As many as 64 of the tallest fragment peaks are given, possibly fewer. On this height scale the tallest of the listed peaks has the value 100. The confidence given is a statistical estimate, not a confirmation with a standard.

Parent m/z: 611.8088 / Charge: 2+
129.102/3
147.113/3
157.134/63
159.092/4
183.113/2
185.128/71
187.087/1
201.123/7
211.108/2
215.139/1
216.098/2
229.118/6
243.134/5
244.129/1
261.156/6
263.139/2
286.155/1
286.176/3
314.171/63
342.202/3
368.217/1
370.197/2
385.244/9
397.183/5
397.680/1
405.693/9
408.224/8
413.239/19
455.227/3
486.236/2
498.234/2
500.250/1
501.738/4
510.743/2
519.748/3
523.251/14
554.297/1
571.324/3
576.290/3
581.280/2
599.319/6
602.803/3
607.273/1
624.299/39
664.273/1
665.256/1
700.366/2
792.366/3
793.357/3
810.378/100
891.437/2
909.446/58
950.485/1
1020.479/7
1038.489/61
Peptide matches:
1. ALEVWTDFNK, probability 99%
Explained intensity: 96%
Stretches of unproven order: none
Peak annotations: 810.378: y6, 185.128: b2, 314.171: b3, 157.134: a2, 1038.489: y8, 909.446: y7, 624.299: y5, 413.239: b4, 523.251: y4, 385.244: a4, 405.693: y6²⁺, 408.224: y3, 201.123: EV-CO internal, 1020.479: y8-H2O, 229.118: EV internal, 599.319: b5, 261.156: y2, 397.183: y6-NH3²⁺, 243.134: LE internal, 159.092: immonium W, 576.290: y9²⁺, 129.102: y1-H2O, 571.324: a5, 602.803: precursor-H2O²⁺, 519.748: y8²⁺, 792.366: y6-H2O, 793.357: y6-NH3, 147.113: y1, 455.227: y7²⁺, 286.176: a3, 342.202: LEV internal, 510.743: y8-H2O²⁺, 211.108: EV-H2O internal, 700.366: b6, 891.437: y7-H2O, 286.155: VW internal, 215.139: LE-CO internal, 244.129: y2-NH3, 607.273: y5-NH3

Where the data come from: Recorded for this sample: run type: standard. Peptide fragmentation: HCD. No biological sample was used; the peptides were synthesised.